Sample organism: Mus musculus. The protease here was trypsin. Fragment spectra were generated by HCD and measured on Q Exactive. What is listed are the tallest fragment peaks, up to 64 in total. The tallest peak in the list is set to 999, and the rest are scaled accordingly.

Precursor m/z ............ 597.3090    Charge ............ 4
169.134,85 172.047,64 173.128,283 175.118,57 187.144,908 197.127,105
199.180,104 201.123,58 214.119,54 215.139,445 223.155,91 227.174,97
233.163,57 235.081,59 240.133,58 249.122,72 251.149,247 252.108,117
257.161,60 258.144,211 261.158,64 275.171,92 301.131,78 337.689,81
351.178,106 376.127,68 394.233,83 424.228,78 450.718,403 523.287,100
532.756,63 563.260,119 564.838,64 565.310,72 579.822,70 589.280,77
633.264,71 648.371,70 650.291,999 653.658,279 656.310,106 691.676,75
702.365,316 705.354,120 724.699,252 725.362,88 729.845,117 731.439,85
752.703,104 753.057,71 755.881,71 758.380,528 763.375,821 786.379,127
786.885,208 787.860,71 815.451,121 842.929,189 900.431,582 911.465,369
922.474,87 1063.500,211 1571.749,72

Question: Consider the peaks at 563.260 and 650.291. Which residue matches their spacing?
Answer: Difference 87.031, in line with serine (S) (residue mass 87.032).

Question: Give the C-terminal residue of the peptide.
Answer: Lysine, symbol K.

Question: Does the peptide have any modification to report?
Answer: Yes, list carbamidomethylation on C16.

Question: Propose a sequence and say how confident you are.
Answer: LTVNHHLLFTFYHISC[Carbamidomethyl]QQK - secure

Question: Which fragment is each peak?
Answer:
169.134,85[?] 172.047,64[?] 173.128,283[int. TV-CO] 175.118,57[?] 187.144,908[a2] 197.127,105[b2-H2O]
199.180,104[int. LL-CO] 201.123,58[int. TV] 214.119,54[int. VN] 215.139,445[b2] 223.155,91[int. HL-CO] 227.174,97[int. LL]
233.163,57[int. LF-CO] 235.081,59[?] 240.133,58[?] 249.122,72[int. FT] 251.149,247[int. HL] 252.108,117[int. NH]
257.161,60[y2-H2O] 258.144,211[y2-NH3] 261.158,64[int. LF] 275.171,92[y2] 301.131,78[int. YH] 337.689,81[?]
351.178,106[int. VNH] 376.127,68[int. SC[Carbamidomethyl]Q] 394.233,83[?] 424.228,78[?] 450.718,403[y7^2] 523.287,100[?]
532.756,63[?] 563.260,119[y4] 564.838,64[?] 565.310,72[b5] 579.822,70[b10-H2O^2] 589.280,77[?]
633.264,71[y5-NH3] 648.371,70[?] 650.291,999[y5] 653.658,279[y15^3] 656.310,106[y10^2] 691.676,75[y16^3]
702.365,316[b6] 705.354,120[?] 724.699,252[y17^3] 725.362,88[?] 729.845,117[y11^2] 731.439,85[?]
752.703,104[?] 753.057,71[?] 755.881,71[?] 758.380,528[y18^3] 763.375,821[y6] 786.379,127[y12^2]
786.885,208[y12^2 13C] 787.860,71[?] 815.451,121[b7] 842.929,189[y13^2] 900.431,582[y7] 911.465,369[y14^2]
922.474,87[?] 1063.500,211[y8] 1571.749,72[y12]

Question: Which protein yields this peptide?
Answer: Dedicator of cytokinesis protein 8 (Dock8, Q8C147), residues 640 to 658.

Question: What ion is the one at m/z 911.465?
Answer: m/z 911.465 is due to y14^2, that is, the last 14 residues (HLLFTFYHISCQQK), charge 2+.